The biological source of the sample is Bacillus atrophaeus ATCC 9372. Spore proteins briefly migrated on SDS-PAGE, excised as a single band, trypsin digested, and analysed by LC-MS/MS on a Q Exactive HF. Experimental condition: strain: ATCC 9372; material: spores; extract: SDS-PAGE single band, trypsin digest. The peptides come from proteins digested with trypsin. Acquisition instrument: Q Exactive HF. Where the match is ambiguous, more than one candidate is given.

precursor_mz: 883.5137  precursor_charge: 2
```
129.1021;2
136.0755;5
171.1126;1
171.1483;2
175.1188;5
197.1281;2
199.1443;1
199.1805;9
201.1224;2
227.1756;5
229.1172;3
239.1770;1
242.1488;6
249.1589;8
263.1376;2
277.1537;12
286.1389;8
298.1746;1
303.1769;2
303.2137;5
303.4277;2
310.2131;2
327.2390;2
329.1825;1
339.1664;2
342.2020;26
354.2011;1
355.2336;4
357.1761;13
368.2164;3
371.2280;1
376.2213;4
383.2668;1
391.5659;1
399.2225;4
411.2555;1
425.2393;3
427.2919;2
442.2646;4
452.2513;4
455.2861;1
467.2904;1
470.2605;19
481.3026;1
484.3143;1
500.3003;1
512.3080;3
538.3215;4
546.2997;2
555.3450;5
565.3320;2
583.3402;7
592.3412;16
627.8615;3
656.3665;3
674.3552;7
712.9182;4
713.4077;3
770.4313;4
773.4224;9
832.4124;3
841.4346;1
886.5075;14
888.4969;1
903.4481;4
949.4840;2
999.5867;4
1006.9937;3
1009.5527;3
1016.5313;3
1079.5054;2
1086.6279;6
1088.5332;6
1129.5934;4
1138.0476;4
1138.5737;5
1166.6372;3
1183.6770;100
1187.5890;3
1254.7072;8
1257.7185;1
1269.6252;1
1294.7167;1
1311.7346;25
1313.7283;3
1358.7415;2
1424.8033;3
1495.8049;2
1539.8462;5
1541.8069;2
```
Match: LLDLGAPSIIVQNEKR
Estimated probability: 99%
Molecular formula: C78H136N22O24
Theoretical neutral mass: 1765.0098 Da
Error: +1.7 ppm
Source protein: DNA-directed RNA polymerase subunit beta' (rpoC, A0ABM5M3F4)
Neutral mass: 1765.013 Da
Peak identities: 1183.6770 = y10 | 342.2020 = b3 | 1311.7346 = y12 | 592.3412 = y10++ | 886.5075 = y7 | 357.1761 = internal-DLGA | 199.1805 = a2 | 773.4224 = y6 | 1254.7072 = y11 | 286.1389 = internal-DLG | 674.3552 = y5 | 583.3402 = b6 | 1086.6279 = y9 | 242.1488 = internal-LGA | 227.1756 = b2 | 175.1188 = y1 | 303.2137 = y2 | 1539.8462 = y14 | 555.3450 = a6 | 712.9182 = y13++ | 770.4313 = y14++ | 399.2225 = internal-LDLG | 999.5867 = y8 | 1166.6372 = y10-NH3 | 512.3080 = b5 | 656.3665 = y12++ | 627.8615 = y11++ | 1424.8033 = y13 | 229.1172 = internal-LD | 546.2997 = y4 | 427.2919 = a4 | 201.1224 = internal-SI | 565.3320 = b6-H2O | 1294.7167 = y12-NH3 | 455.2861 = b4 | 484.3143 = a5 | 298.1746 = internal-PSI | 171.1126 = internal-LG | 500.3003 = y8++
Likely interfering peptide: IYVVYDSEGEHTKLLAESIAEGAR, charge 3, m/z 884.12; its peaks: 277.1537 = b2 | 303.1769 = y3 | 376.2213 = b3 | 832.4124 = y8 | 903.4481 = y9 | 1016.5313 = y10 | 1257.7185 = y12